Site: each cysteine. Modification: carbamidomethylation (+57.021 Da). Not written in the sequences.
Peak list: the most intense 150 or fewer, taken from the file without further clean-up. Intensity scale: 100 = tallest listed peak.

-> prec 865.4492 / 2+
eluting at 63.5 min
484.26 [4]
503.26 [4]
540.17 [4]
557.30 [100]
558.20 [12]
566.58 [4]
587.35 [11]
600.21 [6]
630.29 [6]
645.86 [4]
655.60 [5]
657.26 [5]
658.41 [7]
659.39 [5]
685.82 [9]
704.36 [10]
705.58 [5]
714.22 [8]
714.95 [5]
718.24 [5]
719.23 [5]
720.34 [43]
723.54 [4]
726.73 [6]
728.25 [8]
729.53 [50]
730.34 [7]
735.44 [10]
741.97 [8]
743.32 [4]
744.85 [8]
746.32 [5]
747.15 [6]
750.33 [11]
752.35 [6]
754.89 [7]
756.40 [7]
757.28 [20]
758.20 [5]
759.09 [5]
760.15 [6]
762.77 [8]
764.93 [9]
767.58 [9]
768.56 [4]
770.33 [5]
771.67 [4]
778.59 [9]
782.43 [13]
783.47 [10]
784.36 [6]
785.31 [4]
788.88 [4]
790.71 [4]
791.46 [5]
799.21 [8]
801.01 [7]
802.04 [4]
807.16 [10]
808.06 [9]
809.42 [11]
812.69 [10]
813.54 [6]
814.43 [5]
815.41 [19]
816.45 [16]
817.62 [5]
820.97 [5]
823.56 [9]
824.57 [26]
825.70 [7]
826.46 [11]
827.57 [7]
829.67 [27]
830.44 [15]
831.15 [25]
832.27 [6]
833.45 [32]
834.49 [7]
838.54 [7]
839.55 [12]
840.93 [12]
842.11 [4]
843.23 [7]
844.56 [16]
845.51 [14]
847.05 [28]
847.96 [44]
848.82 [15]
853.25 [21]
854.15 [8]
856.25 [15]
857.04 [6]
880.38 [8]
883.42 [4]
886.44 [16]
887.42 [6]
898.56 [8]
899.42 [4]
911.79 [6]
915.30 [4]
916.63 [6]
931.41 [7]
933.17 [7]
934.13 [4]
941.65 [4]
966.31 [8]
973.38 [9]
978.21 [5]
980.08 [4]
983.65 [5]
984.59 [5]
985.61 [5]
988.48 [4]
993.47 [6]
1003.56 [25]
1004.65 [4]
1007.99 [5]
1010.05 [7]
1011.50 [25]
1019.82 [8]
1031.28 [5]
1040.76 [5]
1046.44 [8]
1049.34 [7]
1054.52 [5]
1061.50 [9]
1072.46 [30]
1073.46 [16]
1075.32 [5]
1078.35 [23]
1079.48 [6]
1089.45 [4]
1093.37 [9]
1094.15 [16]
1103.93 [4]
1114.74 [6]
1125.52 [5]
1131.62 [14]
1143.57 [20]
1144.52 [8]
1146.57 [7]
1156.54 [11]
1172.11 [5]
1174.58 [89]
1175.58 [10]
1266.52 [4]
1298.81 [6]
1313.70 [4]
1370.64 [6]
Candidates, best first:
* LFVGGLAWATDDHSLK (0.90)
Chemical formula: C80H120N20O23
Calculated mass: 1728.8835 Da
Error: +0.2 ppm
Matched intensity: 15%
Bond coverage: 10 of 15
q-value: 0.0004
Neutral mass: 1728.884 Da
Order not shown by the fragments: L1-F2, G5-L6, H13-K16
Ion assignments:
* 484.26 = y4
* 587.35 = b6
* 658.41 = b7
* 685.82 = y13++
* 714.22 = y6
* 735.44 = y14++
* 815.41 = y7
* 826.46 = b8-H2O
* 827.57 = b8-H2O isotope
* 844.56 = b8
* 886.44 = y8
* 887.42 = y8 isotope
* 1054.52 = y9-H2O
* 1072.46 = y9
* 1073.46 = y9 isotope
* 1125.52 = y10-H2O
* 1131.62 = b11
* 1143.57 = y10
* 1144.52 = y10 isotope
* 1313.70 = y12
* 1370.64 = y13

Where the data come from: The digest was prepared with trypsin. Tandem mass spectra were obtained by CID. Fragment masses are of low resolution, good to about 0.5 m/z.